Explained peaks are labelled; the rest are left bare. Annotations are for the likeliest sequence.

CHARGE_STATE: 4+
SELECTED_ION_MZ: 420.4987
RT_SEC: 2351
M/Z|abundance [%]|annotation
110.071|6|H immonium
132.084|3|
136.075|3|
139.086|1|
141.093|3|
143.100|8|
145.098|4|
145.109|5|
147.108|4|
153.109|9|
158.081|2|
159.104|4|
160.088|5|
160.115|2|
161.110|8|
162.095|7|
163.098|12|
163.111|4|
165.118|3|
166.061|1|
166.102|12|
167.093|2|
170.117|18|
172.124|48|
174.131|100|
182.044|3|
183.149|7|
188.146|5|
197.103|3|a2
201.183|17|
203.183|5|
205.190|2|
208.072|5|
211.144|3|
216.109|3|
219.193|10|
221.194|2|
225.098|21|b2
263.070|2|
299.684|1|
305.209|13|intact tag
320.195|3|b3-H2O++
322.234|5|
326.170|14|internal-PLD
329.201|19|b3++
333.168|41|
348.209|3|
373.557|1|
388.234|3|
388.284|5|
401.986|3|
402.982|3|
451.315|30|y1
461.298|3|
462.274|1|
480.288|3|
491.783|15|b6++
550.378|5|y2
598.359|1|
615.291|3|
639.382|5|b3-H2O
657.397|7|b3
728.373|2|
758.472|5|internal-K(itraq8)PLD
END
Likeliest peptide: SHK(itraq8)PLDM(ox)VK(itraq8) (confidence 0.98)
Precursor mass error: -2.4 ppm | Intensity explained: 26% | Backbone bonds with an ion: 5 of 8 | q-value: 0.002 | Residues the ladder does not order: S1-H2, P4-D6

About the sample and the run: Sample from Bos taurus. Sample details: material: serum; extract: abundant protein depletion (ProteoMiner), tryptic peptides. The enzyme used for digestion was trypsin. The measurements used LTQ Orbitrap as the mass spectrometer and HCD for fragmentation.